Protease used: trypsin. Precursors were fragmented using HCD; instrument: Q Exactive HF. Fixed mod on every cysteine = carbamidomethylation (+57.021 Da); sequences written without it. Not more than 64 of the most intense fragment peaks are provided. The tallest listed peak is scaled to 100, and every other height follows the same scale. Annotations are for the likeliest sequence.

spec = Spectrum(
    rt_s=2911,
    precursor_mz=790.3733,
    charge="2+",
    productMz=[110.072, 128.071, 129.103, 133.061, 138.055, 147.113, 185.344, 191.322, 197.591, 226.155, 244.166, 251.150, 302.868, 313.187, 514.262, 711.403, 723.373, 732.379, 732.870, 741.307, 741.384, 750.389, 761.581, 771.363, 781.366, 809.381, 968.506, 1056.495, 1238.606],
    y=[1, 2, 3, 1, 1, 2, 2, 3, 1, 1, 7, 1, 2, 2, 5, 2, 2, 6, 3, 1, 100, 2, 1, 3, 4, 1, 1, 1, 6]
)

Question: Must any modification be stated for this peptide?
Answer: Yes, record phosphorylation on S11.

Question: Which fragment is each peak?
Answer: 147.113 [y1+ +K], 244.166 [y2+ +P], 809.381 [y7+], 514.262 [b4+], 771.363 [b6+ +EQ], 1056.495 [b9+ +PST], 129.103 [y1-H2O+], 226.155 [y2-H2O+], 313.187 [y3-H3PO4+], 711.403 [y7-H3PO4+], 968.506 [y9-H3PO4+], 1238.606 [b11-H3PO4+], 741.384 [precursor-H3PO4++], 781.366 [precursor-H2O++]

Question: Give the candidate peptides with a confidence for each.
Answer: RLEDEQPSTLS(+79.97)PK - 98%

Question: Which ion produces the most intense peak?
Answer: Peak at m/z 741.384, assigned precursor-H3PO4++: the whole peptide after loss of phosphoric acid.

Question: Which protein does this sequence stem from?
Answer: Isoform 2 of Calcium-activated potassium channel subunit alpha-1 (KCNMA1, Q12791-2), residues 697 to 709.

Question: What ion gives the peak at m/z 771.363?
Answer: m/z 771.363: b6+, the first 6 residues (RLEDEQ), charge 1+.

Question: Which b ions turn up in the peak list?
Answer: b4, b6 and b9.